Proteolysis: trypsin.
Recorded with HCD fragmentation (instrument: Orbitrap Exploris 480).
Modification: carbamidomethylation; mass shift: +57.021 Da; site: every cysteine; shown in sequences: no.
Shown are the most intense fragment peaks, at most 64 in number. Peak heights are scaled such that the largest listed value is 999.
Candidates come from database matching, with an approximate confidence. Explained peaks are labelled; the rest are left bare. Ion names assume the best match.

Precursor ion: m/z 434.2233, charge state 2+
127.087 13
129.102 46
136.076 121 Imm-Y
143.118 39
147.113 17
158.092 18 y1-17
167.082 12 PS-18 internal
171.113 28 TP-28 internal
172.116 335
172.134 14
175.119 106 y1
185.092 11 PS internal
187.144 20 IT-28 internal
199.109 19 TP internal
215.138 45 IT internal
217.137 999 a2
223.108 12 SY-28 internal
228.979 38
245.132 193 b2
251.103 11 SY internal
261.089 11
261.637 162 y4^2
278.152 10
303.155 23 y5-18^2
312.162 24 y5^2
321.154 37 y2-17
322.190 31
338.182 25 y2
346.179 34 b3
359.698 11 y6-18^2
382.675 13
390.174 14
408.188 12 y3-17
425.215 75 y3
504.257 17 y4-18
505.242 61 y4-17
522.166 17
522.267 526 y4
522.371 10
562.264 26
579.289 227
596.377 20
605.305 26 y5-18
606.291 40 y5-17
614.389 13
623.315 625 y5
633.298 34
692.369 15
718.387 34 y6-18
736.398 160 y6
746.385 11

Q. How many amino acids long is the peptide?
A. 7 amino acid residues.

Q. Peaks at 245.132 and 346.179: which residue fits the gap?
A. Gap of 101.047 observed, consistent with residue mass 101.048 for threonine (T).

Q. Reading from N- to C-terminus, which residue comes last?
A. Arginine (R).

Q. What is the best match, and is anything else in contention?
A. MITPSYR
Estimated confidence: high
Other contenders: none in contention

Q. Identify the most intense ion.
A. mz=217.137; ion=a2; description=the first 2 residues (MI), charge 1+, minus CO

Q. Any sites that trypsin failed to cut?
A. No site was missed.

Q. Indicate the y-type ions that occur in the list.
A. y1, y2, y3, y4, y5 and y6.

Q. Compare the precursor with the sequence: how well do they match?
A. Referenced to the computed m/z of 434.2233, the error is 0.0 ppm.